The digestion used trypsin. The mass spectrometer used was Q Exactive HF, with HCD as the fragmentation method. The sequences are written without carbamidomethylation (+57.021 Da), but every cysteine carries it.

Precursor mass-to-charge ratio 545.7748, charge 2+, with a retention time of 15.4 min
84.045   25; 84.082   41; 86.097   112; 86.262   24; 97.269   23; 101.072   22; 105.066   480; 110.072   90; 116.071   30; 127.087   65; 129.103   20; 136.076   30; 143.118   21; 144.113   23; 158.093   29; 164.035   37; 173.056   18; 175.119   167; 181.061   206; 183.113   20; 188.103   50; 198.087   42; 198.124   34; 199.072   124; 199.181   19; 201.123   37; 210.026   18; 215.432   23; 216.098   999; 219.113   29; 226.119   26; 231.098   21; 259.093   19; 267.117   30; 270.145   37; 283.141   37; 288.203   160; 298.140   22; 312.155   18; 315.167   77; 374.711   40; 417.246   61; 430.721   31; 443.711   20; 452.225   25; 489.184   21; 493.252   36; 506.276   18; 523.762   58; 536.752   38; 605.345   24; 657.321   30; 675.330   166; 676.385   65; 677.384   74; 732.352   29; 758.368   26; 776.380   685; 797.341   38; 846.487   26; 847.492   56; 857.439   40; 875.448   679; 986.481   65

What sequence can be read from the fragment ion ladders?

Taking the precursor at m/z 545.7748 with its charge of 2+, we get a neutral mass of 1089.535 Da.

From the C-terminus, the y series, with water plus one proton (19.018) as its origin:
y1 175.119: +156.101 = R
y2 288.203: +113.084 = L/I
y3 417.246: +129.043 = E
y5 675.330: +258.084 = perhaps E + E
y6 776.380: +101.050 = T
y7 875.448: +99.068 = V
How far from the last y ion to MH+? 215.09 = a gap (could be N + T, or Q + S, in either order)

b ladder (N-terminus first), start = proton (1.007):
b2 216.098: +215.091 = a gap (could be N + T, or Q + S, in either order)
b3 315.167: +99.069 = V

Reading, N- to C-terminus: (215.091 Da)VT(258.084 Da)ELR (unresolved stretches are given as masses). Any L could be I.

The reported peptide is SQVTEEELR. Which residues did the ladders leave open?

215.091: SQ, 215.091 by calculation
258.084: EE, 258.085 by calculation
Calculated mass 1089.530 Da; observed 1089.535 Da.

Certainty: 99%
Fragment assignments: 216.098 (b2+); 776.380 (y6+); 875.448 (y7+); 175.119 (y1+); 675.330 (y5+); 288.203 (y2+); 199.072 (b2-NH3+); 86.097 (imm L/I); 315.167 (b3+); 986.481 (y8-NH3+); 417.246 (y3+); 188.103 (a2+); 198.087 (b2-H2O+); 857.439 (y7-H2O+); 201.123 (int. VT); 493.252 (y8-H2O++); 657.321 (y5-H2O+); 158.093 (y1-NH3+); 758.368 (y6-H2O+); 84.045 (imm E-H2O); 298.140 (b3-NH3+); 101.072 (imm Q); 489.184 (int. TEEE); 231.098 (int. TE); 183.113 (int. VT-H2O); 259.093 (int. EE)